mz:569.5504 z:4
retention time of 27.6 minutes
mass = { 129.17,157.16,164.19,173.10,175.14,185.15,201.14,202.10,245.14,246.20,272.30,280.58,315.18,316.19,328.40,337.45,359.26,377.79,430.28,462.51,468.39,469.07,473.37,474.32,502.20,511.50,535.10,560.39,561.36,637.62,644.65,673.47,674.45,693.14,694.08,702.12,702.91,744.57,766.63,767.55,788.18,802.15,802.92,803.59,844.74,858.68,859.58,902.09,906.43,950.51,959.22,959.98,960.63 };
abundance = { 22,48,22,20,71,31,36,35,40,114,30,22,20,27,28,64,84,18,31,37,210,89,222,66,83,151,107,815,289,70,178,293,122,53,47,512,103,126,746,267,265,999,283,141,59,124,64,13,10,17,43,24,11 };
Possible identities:
* RTPVKDRFSAEDEALSNIAR (0.99)
PTMs: none
Elemental formula: C96H159N31O33
Share of listed intensity explained: 72%
Bond coverage: 9 of 19
From protein: Leucine-rich repeat flightless-interacting protein 2 (Lrrfip2, Q91WK0)
Protein's organism: Mus musculus
Neutral mass: 2274.172 Da
Fragment ions:
129.17,a1
157.16,y1-H2O
175.14,y1
246.20,y2
359.26,y3
468.39,b12^3
473.37,y4
474.32,y4+i
511.50,b13^3
535.10,b14^3
560.39,y5
561.36,y5+i
644.65,b11^2
673.47,y6
674.45,y6+i
702.12,b12^2
744.57,y7
766.63,b13^2
802.15,b14^2
858.68,b15^2
959.22,b17^2

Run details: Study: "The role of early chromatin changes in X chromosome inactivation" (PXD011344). The sample was prepared from Mus musculus. Nuclear extracts, anti-FLAG M2 magnetic bead IP, on-bead trypsin/LysC digestion, C18 StageTip desalting; nano-LC on 50 cm C18 column, 100 min gradient, Orbitrap Fusion with HCD fragmentation and ion trap MS2; label-free quantification. Experimental condition: strain: TX1072 female embryonic stem cell line or derived clone; material: embryonic stem cell nuclear extract; extract: anti-FLAG immunoprecipitation, on-bead digest. Proteins were cut into peptides with trypsin. For these measurements the instrument was Orbitrap Fusion and fragmentation was done by HCD. Fragment masses are of low resolution, good to about 0.5 m/z.